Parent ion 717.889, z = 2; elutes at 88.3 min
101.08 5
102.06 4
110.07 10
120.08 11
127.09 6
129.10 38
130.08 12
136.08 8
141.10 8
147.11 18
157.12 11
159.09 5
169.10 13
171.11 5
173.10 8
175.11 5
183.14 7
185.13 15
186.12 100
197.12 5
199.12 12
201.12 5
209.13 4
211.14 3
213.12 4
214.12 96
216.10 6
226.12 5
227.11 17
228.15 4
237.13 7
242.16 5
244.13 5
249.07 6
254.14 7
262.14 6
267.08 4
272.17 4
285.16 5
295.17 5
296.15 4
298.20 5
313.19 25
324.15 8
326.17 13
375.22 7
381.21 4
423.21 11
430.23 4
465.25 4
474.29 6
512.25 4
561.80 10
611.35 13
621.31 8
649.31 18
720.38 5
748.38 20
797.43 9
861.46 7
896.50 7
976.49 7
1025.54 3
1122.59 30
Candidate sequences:
* NVVPEVWHVLDK [0.99]
Elemental formula: C67H103N17O18; Calculated monoisotopic mass: 1433.7667 Da; Matched intensity: 57%; Backbone bonds with an ion: 8 of 11; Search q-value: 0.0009; Residues whose order the peaks leave open: N1-V2, V9-L10, D11-K12
Marked peaks:
101.08 5 n/a
102.06 4 E immonium
110.07 10 H immonium
120.08 11 n/a
127.09 6 n/a
129.10 38 n/a
130.08 12 n/a
136.08 8 n/a
141.10 8 n/a
147.11 18 n/a
157.12 11 n/a
159.09 5 W immonium
169.10 13 n/a
171.11 5 n/a
173.10 8 n/a
175.11 5 n/a
183.14 7 n/a
185.13 15 n/a
186.12 100 a2
197.12 5 n/a
199.12 12 n/a
201.12 5 n/a
209.13 4 n/a
211.14 3 n/a
213.12 4 n/a
214.12 96 b2
216.10 6 n/a
226.12 5 n/a
227.11 17 n/a
228.15 4 n/a
237.13 7 n/a
242.16 5 n/a
244.13 5 y2-H2O
249.07 6 n/a
254.14 7 n/a
262.14 6 y2
267.08 4 n/a
272.17 4 n/a
285.16 5 n/a
295.17 5 b3-H2O
296.15 4 internal WH-CO
298.20 5 n/a
313.19 25 b3
324.15 8 internal WH
326.17 13 internal VPE
375.22 7 n/a
381.21 4 n/a
423.21 11 internal VWH
430.23 4 n/a
465.25 4 internal HVLD
474.29 6 y4
512.25 4 internal PEVW
561.80 10 y9 2+
611.35 13 y5
621.31 8 n/a
649.31 18 internal PEVWH
720.38 5 n/a
748.38 20 internal PEVWHV
797.43 9 y6
861.46 7 n/a
896.50 7 y7
976.49 7 n/a
1025.54 3 y8
1122.59 30 y9

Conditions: Species sampled: Solanum tuberosum. The study compares tuber proteomes of potato cultivars and diploid Solanum hybrid clones that are highly resistant or susceptible to the soft-rot bacterium Dickeya solani. Tubers were wounded and inoculated with bacteria, mock-inoculated with water, or left intact, and sampled 8 hours later for label-free proteomics. The sample: material: tuber tissue. The enzyme used for digestion was trypsin. These spectra were measured on Q Exactive.